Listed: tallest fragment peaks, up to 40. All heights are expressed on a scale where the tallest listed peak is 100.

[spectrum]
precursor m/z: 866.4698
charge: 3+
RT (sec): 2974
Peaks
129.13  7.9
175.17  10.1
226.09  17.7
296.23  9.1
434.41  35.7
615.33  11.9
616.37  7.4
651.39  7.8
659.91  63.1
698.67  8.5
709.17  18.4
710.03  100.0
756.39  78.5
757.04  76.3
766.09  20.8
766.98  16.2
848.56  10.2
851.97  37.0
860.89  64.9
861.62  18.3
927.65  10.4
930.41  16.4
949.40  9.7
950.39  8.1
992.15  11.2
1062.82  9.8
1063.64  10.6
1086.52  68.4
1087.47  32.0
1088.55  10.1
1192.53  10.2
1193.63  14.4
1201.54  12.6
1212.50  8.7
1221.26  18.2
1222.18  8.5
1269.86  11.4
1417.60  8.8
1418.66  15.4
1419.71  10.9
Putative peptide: unknown
Observed mass: 2596.388 Da

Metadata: Digestion: trypsin. The instrument in this experiment was Orbitrap Fusion; ions were fragmented by HCD. Fragment masses are of low resolution, good to about 0.5 m/z.